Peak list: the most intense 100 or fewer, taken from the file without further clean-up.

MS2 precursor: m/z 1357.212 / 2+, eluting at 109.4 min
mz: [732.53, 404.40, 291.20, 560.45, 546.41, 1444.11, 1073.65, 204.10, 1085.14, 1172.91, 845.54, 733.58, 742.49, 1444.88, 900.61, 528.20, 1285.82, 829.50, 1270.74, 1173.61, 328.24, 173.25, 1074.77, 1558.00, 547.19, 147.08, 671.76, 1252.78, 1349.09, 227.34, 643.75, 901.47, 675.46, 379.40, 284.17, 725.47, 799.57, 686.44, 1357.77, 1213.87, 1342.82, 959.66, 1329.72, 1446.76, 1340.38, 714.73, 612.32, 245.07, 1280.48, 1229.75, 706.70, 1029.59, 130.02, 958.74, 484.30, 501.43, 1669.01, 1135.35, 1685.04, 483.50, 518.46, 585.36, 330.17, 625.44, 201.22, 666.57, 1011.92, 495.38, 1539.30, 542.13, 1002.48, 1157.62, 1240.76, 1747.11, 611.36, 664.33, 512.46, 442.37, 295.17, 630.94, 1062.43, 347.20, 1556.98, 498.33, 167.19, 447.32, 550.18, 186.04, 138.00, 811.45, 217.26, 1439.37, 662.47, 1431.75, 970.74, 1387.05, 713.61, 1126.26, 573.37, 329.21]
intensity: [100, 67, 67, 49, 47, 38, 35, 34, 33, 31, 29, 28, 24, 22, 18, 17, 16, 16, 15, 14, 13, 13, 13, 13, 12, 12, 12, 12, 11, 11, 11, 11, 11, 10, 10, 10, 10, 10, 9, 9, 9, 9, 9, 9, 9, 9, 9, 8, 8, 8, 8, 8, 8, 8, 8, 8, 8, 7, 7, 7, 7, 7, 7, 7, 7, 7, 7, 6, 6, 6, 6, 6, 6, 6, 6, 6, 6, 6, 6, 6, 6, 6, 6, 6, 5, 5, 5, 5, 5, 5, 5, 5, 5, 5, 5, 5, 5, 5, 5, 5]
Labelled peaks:
m/z 147.08: y1
m/z 173.25: a2
m/z 201.22: b2
m/z 204.10: y2
m/z 291.20: y3
m/z 330.17: b3
m/z 404.40: y4
m/z 518.46: a5
m/z 528.20: b5-H2O
m/z 546.41: b5
m/z 560.45: y6
m/z 625.44: b6-H2O
m/z 643.75: y13²⁺
m/z 675.46: y7
m/z 713.61: y15-H2O²⁺
m/z 725.47: b7-NH3
m/z 732.53: y8
m/z 733.58: y8+i
m/z 742.49: b7
m/z 811.45: b8-H2O
m/z 829.50: b8
m/z 845.54: y9
m/z 900.61: b9
m/z 901.47: b9+i
m/z 958.74: y10
m/z 1029.59: b10
m/z 1073.65: y11
m/z 1074.77: y11+i
m/z 1126.26: y23-H2O²⁺
m/z 1135.35: y23²⁺
m/z 1157.62: b11
m/z 1172.91: y12
m/z 1252.78: b12-H2O
m/z 1270.74: b12
m/z 1285.82: y13
m/z 1444.11: y15
m/z 1556.98: y16
m/z 1685.04: y17
Best match: SIEDTPVSAEQLGTIVDLIGDGVISGK
Confidence in the match: near certain
Modified residues: none; Calculated mass: 2712.4069 Da; Bond coverage: 22 of 26; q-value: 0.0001

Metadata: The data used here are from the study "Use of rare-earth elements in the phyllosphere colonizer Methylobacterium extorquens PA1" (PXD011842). Taxonomy: Methylorubrum extorquens PA1. The sample: strain: PA1; material: bacterial cells. Proteolysis was carried out with trypsin. Run on Orbitrap Fusion, fragmented with HCD. The fragment scans are low resolution (about ±0.5 m/z).